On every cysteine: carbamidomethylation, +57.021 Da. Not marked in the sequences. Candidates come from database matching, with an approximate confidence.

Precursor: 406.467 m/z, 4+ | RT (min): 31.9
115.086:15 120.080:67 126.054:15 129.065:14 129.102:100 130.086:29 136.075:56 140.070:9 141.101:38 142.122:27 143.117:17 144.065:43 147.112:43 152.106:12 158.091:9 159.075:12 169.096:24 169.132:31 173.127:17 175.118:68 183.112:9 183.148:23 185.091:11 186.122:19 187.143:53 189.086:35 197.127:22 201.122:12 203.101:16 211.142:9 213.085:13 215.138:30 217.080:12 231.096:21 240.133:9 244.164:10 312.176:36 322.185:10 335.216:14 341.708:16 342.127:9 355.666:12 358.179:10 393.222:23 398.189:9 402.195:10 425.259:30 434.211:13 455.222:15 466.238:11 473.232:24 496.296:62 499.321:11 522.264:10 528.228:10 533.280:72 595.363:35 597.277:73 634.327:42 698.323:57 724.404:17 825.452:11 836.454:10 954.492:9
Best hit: DTGKAPVETEVAIHR
Match probability: 99%
Modified residues: none | Theoretical neutral mass: 1621.8424 Da | Share of listed intensity explained: 24% | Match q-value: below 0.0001
Peak identities:
mz,ion
175.118,y1
496.296,y4
312.176,y2
595.363,y5
189.086,a2
425.259,y3
473.232,b5
724.404,y6
455.222,b5-H2O
217.080,b2
825.452,y7
402.195,b4
322.185,int(AIH)
954.492,y8
158.091,y1-NH3

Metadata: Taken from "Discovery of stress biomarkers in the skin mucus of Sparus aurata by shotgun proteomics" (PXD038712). Material from Sparus aurata was analysed. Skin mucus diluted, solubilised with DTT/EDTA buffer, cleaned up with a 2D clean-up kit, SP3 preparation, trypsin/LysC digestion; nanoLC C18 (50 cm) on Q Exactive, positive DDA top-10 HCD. Experimental condition: material: skin mucus; treatment: hypoxia. Digestion protease: trypsin. Instrument | Q Exactive.